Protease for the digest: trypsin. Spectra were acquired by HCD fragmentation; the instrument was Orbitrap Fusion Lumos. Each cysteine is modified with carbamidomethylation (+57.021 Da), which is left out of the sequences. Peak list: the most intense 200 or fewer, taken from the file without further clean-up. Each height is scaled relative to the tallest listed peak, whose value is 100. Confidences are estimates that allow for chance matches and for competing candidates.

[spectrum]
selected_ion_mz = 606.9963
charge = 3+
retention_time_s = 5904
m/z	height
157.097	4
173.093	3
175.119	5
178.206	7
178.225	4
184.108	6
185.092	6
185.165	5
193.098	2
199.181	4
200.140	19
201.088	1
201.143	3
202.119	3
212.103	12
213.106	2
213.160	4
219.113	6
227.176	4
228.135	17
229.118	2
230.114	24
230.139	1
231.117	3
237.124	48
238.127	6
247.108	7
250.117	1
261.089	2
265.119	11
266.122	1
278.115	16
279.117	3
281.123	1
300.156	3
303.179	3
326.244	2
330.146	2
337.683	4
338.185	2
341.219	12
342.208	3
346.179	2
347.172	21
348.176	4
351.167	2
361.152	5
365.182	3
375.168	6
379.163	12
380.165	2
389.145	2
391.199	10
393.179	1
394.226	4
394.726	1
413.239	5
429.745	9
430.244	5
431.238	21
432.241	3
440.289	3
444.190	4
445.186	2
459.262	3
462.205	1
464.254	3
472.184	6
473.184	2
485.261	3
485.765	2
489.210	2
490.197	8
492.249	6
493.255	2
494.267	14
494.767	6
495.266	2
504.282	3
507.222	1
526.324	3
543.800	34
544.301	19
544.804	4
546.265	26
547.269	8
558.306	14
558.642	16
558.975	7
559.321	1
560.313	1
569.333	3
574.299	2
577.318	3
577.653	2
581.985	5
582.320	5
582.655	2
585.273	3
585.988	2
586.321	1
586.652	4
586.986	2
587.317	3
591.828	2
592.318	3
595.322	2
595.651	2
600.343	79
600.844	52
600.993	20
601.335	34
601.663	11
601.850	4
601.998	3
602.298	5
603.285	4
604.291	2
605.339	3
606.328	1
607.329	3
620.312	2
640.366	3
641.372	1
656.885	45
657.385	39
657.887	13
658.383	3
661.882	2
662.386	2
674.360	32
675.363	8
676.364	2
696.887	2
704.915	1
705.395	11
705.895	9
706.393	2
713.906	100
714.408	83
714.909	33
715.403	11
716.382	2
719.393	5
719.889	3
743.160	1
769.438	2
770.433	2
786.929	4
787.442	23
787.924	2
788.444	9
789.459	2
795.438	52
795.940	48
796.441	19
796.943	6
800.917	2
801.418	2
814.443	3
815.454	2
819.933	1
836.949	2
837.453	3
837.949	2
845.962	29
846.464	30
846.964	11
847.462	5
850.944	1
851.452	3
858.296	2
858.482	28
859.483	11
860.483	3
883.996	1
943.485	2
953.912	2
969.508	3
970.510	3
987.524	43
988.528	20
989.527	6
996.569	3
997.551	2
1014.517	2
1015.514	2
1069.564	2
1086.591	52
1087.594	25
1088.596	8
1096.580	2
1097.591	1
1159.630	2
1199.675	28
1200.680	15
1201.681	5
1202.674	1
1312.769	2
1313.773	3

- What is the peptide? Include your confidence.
  GATYNIIVEALKDQQR
Posterior probability: 0.99
Next best: none close

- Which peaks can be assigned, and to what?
  y1 = 175.12, y2 = 303.18, y3 = 431.24, y4 = 546.27, y5 = 674.36, y5^2 = 337.68, y6 = 787.44, y6^2 = 394.23, y7 = 858.48, y7^2 = 429.75, y8 = 987.52, y8^2 = 494.27, y9 = 1086.59, y9^2 = 543.80, y10 = 1199.68, y10^2 = 600.34, y11 = 1312.77, y11^2 = 656.89, y12^2 = 713.91, y13^2 = 795.44, y14^2 = 845.96, b3 = 230.11, b4 = 393.18, b5 = 507.22, b6 = 620.31, y4-NH3^2 = 265.12, y6-H2O = 769.44, y8-H2O = 969.51, y8-H2O^2 = 485.26, y9-NH3 = 1069.56, y10-NH3^2 = 591.83, y12-NH3^2 = 705.40, y13-NH3^2 = 786.93, y14-H2O^2 = 836.95, y14-NH3^2 = 837.45, b3-H2O = 212.10, b4-H2O = 375.17, b5-H2O = 489.21, b5-NH3 = 490.20, b6-H2O = 602.30, b6-NH3 = 603.29, b8-H2O = 814.44, b9-H2O = 943.49, a3 = 202.12, a4 = 365.18, precursor-H2O^3 = 600.99, internal-AT = 173.09, internal-IV-CO = 185.17, internal-II-CO = 199.18, internal-NI-CO = 200.14, internal-EA = 201.09, internal-IV = 213.16, internal-II = 227.18, internal-NI = 228.14, internal-VE = 229.12, internal-YN = 278.12, internal-VEA = 300.16, internal-IIV = 326.24, internal-NII = 341.22, internal-TYN-H2O = 361.15, internal-TYN = 379.16, internal-YNI = 391.20, internal-IVEA = 413.24, internal-NIIV = 440.29, internal-TYNI = 492.25, internal-YNII = 504.28, internal-NI-CO iso1 = 201.14, b3-H2O iso1 = 213.11, b3 iso1 = 231.12, internal-YN iso1 = 279.12, y5^2 iso1 = 338.19, internal-TYN iso1 = 380.17, y6^2 iso1 = 394.73, y7^2 iso1 = 430.24, y3 iso1 = 432.24, y8-H2O^2 iso1 = 485.77, internal-TYNI iso1 = 493.26, y8^2 iso1 = 494.77, y8^2 iso2 = 495.27, y9^2 iso1 = 544.30, y9^2 iso2 = 544.80, y4 iso1 = 547.27, y10^2 iso1 = 600.84, b6-NH3 iso1 = 604.29, y11^2 iso1 = 657.39, y11^2 iso2 = 657.89, y11^2 iso3 = 658.38, y5 iso1 = 675.36, y5 iso2 = 676.36, y12-NH3^2 iso1 = 705.90, y12-NH3^2 iso2 = 706.39, y12^2 iso1 = 714.41, y12^2 iso2 = 714.91, y6 iso1 = 788.44, y13^2 iso1 = 795.94, y13^2 iso2 = 796.44, y13^2 iso3 = 796.94, y14-NH3^2 iso1 = 837.95, y14^2 iso1 = 846.46, y14^2 iso2 = 846.96, y14^2 iso3 = 847.46, y7 iso1 = 859.48, y7 iso2 = 860.48, y8-H2O iso1 = 970.51, y8 iso1 = 988.53, y8 iso2 = 989.53, y9 iso1 = 1087.59, y9 iso2 = 1088.60, y10 iso1 = 1200.68, y10 iso2 = 1201.68, y10 iso3 = 1202.67, y11 iso1 = 1313.77

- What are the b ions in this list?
  b3, b4, b5 and b6.

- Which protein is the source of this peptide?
  Fibronectin (FN1, G7N8U7), residues 2256 to 2271; the same sequence is also encoded elsewhere (other genes: 1).

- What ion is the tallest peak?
  m/z 713.906 is identified as y12^2, representing the last 12 residues (NIIVEALKDQQR), charge 2+.

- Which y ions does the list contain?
  y1, y2, y3, y4, y5, y6, y7, y8, y9, y10, y11, y12, y13 and y14.